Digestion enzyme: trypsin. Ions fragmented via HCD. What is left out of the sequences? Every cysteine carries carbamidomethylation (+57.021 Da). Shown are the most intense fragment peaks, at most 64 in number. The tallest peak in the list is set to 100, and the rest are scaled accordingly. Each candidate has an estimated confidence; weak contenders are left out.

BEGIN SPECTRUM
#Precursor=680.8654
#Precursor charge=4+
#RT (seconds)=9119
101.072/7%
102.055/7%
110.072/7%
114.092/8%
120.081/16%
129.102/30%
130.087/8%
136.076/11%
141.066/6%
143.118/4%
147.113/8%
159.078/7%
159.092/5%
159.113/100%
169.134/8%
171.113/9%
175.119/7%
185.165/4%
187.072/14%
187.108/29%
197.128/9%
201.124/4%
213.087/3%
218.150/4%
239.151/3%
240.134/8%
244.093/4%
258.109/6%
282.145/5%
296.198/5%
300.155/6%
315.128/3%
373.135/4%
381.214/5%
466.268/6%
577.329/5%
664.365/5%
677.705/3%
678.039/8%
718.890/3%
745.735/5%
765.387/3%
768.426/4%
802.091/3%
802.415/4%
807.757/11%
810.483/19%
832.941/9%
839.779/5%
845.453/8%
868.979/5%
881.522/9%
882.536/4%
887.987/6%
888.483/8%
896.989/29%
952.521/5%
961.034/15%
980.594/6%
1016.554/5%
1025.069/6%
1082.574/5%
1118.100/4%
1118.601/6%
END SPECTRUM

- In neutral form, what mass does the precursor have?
  2719.432 Da, from (m/z − 1.00728) × 4.

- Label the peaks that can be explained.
  Imm-Q (101.072) | Imm-E (102.055) | Imm-F (120.081) | y1-H2O (129.102) | y1-NH3 (130.087) | int(LG-CO) (143.118) | y1 (147.113) | int(GE-CO) (159.078) | a2 (159.113) | int(LG) (171.113) | int(GE) (187.072) | b2 (187.108) | y2-NH3 (201.124) | int(PD) (213.087) | y2 (218.150) | int(DQ) (244.093) | int(GEA) (258.109) | y5-H2O++ (282.145) | int(LGE) (300.155) | int(ADQ) (315.128) | int(GEAD) (373.135) | y4 (466.268) | y9++ (577.329) | y12++ (718.890) | y20+++ (745.735) | y13++ (768.426) | y22+++ (807.757) | y23+++ (845.453) | y16-H2O++ (887.987) | y16-NH3++ (888.483) | y16++ (896.989) | y17-NH3++ (952.521) | y17++ (961.034) | y18-NH3++ (1016.554) | y18++ (1025.069) | y19++ (1082.574) | y20++ (1118.100) | y20++ M+1 (1118.601)

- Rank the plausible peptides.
  SVLGEADQKGSLVAPDRLRFDFTAK
Probability correct: 99%

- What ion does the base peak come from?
  m/z 159.113 is identified as a2, representing the first 2 residues (SV), charge 1+, minus CO.

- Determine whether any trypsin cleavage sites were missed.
  The chain stayed uncut after K9, R17 and R19, which makes 3.

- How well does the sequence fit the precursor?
  m/z calculated: 680.8646. Resulting error: +1.2 ppm.